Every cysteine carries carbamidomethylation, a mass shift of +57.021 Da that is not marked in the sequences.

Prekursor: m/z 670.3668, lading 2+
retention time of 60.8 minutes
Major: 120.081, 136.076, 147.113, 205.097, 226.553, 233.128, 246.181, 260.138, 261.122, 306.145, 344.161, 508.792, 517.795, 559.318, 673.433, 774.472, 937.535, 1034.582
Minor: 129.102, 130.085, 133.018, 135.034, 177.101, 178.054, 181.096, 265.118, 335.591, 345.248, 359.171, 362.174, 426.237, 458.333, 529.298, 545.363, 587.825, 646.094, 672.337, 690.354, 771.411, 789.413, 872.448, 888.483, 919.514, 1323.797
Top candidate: FGTPYTGASLVVK
Confidence: 0.99
Could also be: none close
Modifications: none | Molecular formula: C63H98N14O18 | Calculated mass: 1338.7184 Da | Precursor error: +0.5 ppm | Intensity explained: 66% | Bonds covered: 9 of 12 | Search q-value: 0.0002 | Measured neutral mass: 1338.719 Da | Residues the ladder does not order: F1-G2, T6-A8
Peak assignments:
| m/z | ion |
|---|---|
| 120.08 | F immonium |
| 129.10 | y1-H2O |
| 130.09 | y1-NH3 |
| 136.08 | Y immonium |
| 147.11 | y1 |
| 177.10 | a2 |
| 205.10 | b2 |
| 233.13 | int(PY-CO) |
| 246.18 | y2 |
| 261.12 | int(PY) |
| 265.12 | int(YT) |
| 306.15 | b3 |
| 344.16 | int(TPY-H2O) |
| 345.25 | y3 |
| 362.17 | int(TPY) |
| 458.33 | y4 |
| 508.79 | y10-H2O++ |
| 517.80 | y10++ |
| 545.36 | y5 |
| 559.32 | y11-H2O++ |
| 587.83 | y12-H2O++ |
| 774.47 | y8 |
| 919.51 | y9-H2O |
| 937.54 | y9 |
| 1034.58 | y10 |

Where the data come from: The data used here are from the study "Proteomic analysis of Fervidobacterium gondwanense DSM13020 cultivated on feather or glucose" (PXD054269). Sample species: Fervidobacterium gondwanense DSM 13020. Sample conditions: strain: DSM 13020; genome: CP126501. Proteolysis was carried out with trypsin. Spectra from Orbitrap Exploris 480.